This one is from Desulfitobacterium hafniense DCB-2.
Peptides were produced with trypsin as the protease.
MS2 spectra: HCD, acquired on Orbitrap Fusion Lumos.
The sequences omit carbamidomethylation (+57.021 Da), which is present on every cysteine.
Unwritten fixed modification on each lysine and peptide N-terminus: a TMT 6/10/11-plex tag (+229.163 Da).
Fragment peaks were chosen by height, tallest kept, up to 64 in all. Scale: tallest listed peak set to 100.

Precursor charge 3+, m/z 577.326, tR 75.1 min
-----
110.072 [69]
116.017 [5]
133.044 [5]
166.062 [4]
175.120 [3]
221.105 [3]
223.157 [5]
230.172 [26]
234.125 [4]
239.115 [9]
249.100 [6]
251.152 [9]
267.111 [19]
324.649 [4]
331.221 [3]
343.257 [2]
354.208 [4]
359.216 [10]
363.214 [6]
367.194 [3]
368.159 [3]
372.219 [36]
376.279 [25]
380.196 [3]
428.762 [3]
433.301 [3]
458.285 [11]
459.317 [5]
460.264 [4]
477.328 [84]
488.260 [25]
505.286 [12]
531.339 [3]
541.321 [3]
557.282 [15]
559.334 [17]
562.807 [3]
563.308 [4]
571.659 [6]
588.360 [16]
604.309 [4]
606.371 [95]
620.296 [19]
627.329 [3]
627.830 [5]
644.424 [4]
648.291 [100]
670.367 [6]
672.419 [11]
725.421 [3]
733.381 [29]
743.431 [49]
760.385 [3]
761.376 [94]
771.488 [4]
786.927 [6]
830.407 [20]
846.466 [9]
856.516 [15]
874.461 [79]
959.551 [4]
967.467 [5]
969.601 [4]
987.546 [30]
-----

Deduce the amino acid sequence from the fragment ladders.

The 3+ precursor at m/z 577.326 corresponds to a neutral mass of 1728.956 Da.

y series, C-terminal end first, starting from the mass of water plus a proton (19.018):
y1 376.279: +357.261 = K(+229.16)
y2 477.328: +101.049 = T
y3 606.371: +129.043 = E
y4 743.431: +137.060 = H
y5 856.516: +113.085 = L/I
y6 969.601: +113.085 = L/I
From the end of the y ladder to the whole peptide (MH+): 760.36 = a stretch that the mass alone does not identify

From the N-terminus, the b series, with one proton (1.007) as its origin:
b1 359.216: +358.209 = E with the terminal +229.16
b2 488.260: +129.044 = E
b3 648.291: +160.031 = C(+57.02)
b4 761.376: +113.085 = L/I
b5 874.461: +113.085 = L/I
b6 987.546: +113.085 = L/I

The matched peptide reads EECILLHETK and has a calculated mass of 1728.949 Da. The ladders do not distinguish L from I.

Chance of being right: 99%
Explained peaks: {"imm(H)": 110.072, "imm(C(cam))": 133.044, "internal LH-CO": 223.157, "intact tag": 230.172, "internal HE-CO": 239.115, "internal HE-H2O": 249.100, "internal LH": 251.152, "internal HE": 267.111, "a1": 331.221, "b1": 359.216, "y4-H2O²⁺": 363.214, "internal HET": 368.159, "y4²⁺": 372.219, "y1": 376.279, "internal LHE": 380.196, "y5²⁺": 428.762, "y2-H2O": 459.317, "a2": 460.264, "y2": 477.328, "b2": 488.260, "b7²⁺": 562.807, "b7²⁺ isotope": 563.308, "y3-H2O": 588.360, "y3": 606.371, "a3": 620.296, "b8²⁺": 627.329, "b3": 648.291, "y4-H2O": 725.421, "a4": 733.381, "y4": 743.431, "b4": 761.376, "a5": 846.466, "y5": 856.516, "b5": 874.461, "a6": 959.551, "y6": 969.601, "b6": 987.546}